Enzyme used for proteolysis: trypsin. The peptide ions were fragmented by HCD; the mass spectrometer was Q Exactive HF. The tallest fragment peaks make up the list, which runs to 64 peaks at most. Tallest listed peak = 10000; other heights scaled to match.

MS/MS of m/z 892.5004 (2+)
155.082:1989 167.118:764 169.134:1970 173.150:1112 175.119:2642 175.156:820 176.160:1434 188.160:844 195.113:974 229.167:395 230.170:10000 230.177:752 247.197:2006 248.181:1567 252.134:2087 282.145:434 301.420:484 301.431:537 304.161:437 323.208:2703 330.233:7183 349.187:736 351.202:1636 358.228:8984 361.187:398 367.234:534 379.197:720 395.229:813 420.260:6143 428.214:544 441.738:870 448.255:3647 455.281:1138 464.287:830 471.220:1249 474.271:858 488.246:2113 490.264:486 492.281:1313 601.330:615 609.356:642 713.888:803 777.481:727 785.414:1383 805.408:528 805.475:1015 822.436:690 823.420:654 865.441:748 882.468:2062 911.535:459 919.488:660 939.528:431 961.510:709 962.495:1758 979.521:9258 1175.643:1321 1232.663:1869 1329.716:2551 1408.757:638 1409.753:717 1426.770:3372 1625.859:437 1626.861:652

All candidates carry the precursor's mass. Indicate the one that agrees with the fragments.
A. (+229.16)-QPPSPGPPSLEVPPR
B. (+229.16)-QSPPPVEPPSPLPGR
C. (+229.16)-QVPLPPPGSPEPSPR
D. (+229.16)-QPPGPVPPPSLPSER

D, namely (+229.16)-QPPGPVPPPSLPSER.

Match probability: 0.99
Fragment matches: 155.082 is internal PG, 167.118 is internal PP-CO, 175.119 is y1, 195.113 is internal PP, 230.170 is cleaved tag, 252.134 is internal PPG, 282.145 is internal PPS, 304.161 is y2, 330.233 is a1, 349.187 is internal PPGP, 351.202 is internal PGPV, 358.228 is b1, 379.197 is internal PPPS, 395.229 is internal PPSL, 441.738 is y8++, 448.255 is internal PPGPV, 455.281 is b2, 471.220 is y4-NH3, 488.246 is y4, 490.264 is y9++, 492.281 is internal PPPSL, 601.330 is y5, 609.356 is b4, 713.888 is y14++, 777.481 is a6, 785.414 is y7, 805.475 is b6, 865.441 is y8-NH3, 882.468 is y8, 961.510 is y9-H2O, 962.495 is y9-NH3, 979.521 is y9, 1175.643 is y11, 1232.663 is y12, 1329.716 is y13, 1408.757 is y14-H2O, 1409.753 is y14-NH3, 1426.770 is y14